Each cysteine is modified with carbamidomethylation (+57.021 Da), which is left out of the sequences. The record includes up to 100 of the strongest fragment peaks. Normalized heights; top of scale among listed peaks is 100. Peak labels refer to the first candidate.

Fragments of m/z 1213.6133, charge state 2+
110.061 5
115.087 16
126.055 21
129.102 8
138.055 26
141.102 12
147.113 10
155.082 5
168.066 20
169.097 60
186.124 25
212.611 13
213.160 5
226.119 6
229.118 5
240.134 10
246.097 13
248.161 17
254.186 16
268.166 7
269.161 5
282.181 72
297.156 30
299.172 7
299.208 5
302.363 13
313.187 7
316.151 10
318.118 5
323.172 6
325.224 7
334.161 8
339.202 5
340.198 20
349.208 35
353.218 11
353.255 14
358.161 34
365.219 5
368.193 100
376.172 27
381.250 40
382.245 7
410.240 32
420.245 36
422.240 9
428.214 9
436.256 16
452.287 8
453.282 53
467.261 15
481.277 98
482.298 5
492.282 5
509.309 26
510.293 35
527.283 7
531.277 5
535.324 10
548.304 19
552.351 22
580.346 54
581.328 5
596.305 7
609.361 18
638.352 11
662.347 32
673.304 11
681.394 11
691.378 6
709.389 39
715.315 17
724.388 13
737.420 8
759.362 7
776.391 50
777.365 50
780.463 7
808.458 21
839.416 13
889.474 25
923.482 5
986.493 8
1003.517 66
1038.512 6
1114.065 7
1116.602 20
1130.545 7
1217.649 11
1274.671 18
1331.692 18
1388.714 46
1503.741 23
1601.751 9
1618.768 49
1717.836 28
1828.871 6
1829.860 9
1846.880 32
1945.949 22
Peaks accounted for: y1-H2O at 129.102; int(AP-CO) at 141.102; y1 at 147.113; int(AP) at 169.097; int(IV) at 213.160; int(GAP) at 226.119; int(VE) at 229.118; int(APA) at 240.134; y2 at 248.161; a4 at 269.161; int(PAI) at 282.181; b4 at 297.156; a5 at 340.198; y3 at 349.208; int(APAI) at 353.218; b5 at 368.193; int(PAIV) at 381.250; y4 at 420.245; a6 at 453.282; b6 at 481.277; int(PAIVE) at 510.293; y5-NH3 at 531.277; y5 at 548.304; a7 at 552.351; b7 at 580.346; int(PAIVEV) at 609.361; y6 at 662.347; a8 at 681.394; b8-H2O at 691.378; b8 at 709.389; y7-NH3 at 759.362; y7 at 776.391; a9 at 780.463; b9 at 808.458; y8 at 889.474; b10 at 923.482; y9-NH3 at 986.493; y9 at 1003.517; b11 at 1038.512; y22++ at 1114.065; y10 at 1116.602; y11 at 1217.649; y12 at 1274.671; y13 at 1331.692; y14 at 1388.714; y15 at 1503.741; y16-NH3 at 1601.751; y16 at 1618.768; y17 at 1717.836; y18-H2O at 1828.871; y18-NH3 at 1829.860; y18 at 1846.880; y19 at 1945.949
Possible peptides: {"AGAPAIVEVDDGGGTINLNNQATTK": "very high, 99%"}
Modified residues: none; Precursor error: +1.5 ppm; Source protein: D-alanyl-D-alanine carboxypeptidase (dacB, A0A128MI71); Species: Legionella pneumophila; Neutral mass: 2425.212 Da

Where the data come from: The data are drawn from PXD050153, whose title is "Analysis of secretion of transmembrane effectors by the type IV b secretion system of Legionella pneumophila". The sample material stems from Legionella pneumophila. Protease used: trypsin. The instrument in this experiment was Q Exactive; ions were fragmented by HCD.